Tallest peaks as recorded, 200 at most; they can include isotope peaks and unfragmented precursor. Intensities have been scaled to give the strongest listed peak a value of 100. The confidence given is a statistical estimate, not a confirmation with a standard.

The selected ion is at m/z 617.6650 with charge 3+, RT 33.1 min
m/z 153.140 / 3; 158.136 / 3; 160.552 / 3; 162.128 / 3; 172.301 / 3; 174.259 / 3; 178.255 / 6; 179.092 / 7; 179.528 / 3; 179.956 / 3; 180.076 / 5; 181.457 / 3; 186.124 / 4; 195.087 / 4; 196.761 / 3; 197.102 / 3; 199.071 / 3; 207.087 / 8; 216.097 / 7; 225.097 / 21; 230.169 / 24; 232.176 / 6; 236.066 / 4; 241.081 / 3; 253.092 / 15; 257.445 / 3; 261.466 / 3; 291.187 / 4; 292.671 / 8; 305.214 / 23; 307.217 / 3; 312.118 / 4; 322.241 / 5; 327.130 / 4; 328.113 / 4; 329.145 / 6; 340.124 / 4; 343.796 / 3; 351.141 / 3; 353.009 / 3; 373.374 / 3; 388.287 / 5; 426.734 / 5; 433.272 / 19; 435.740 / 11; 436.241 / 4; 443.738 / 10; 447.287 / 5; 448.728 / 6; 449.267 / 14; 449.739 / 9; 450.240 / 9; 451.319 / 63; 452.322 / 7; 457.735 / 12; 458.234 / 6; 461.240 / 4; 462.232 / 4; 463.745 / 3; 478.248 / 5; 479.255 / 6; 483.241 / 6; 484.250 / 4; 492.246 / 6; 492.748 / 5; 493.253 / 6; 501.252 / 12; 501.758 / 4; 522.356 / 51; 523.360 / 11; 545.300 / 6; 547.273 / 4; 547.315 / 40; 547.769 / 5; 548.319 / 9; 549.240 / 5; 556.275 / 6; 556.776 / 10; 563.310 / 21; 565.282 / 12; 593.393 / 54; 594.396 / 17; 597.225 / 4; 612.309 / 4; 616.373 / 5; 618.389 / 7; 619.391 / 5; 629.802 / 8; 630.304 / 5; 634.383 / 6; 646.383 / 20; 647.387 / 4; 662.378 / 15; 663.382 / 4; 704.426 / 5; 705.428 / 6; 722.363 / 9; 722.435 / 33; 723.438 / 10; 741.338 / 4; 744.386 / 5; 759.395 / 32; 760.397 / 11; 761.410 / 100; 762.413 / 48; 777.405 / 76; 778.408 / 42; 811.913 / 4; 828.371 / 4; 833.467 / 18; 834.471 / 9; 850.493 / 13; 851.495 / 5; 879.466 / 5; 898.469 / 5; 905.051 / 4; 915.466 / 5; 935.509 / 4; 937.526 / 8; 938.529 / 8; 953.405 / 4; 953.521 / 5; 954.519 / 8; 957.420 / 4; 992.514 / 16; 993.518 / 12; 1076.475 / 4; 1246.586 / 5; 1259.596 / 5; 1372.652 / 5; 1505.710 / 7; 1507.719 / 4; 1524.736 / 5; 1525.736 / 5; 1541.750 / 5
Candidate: (tmtpro)-QNVDH(ox)SQEAAK(tmtpro) (very low)
Observed mass: 1849.973 Da
What each peak is: 451.319 is y1; 522.356 is y2; 593.393 is y3; 722.435 is y4; 850.493 is y5; 937.526 is y6; 433.272 is b1; 547.315 is b2; 646.383 is b3; 761.410 is b4; 457.735 is b5++; 501.252 is b6++; 565.282 is b7++; 629.802 is b8++; 704.426 is y4-H2O; 833.467 is y5-NH3; 744.386 is b4-NH3; 448.728 is b5-H2O++; 492.246 is b6-H2O++; 556.275 is b7-H2O++; 216.097 is SQ internal; 329.145 is NVD internal; 305.214 is cleaved tag; 452.322 is y1 iso1; 458.234 is b5++ iso1; 492.748 is b6-H2O++ iso1; 493.253 is b6-H2O++ iso2; 501.758 is b6++ iso1; 523.360 is y2 iso1; 548.319 is b2 iso1; 594.396 is y3 iso1; 630.304 is b8++ iso1; 647.387 is b3 iso1; 723.438 is y4 iso1; 762.413 is b4 iso1; 834.471 is y5-NH3 iso1; 851.495 is y5 iso1; 938.529 is y6 iso1

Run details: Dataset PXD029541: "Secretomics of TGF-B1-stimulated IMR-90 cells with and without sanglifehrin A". Sample origin: Homo sapiens. Peptides were produced with trypsin as the protease.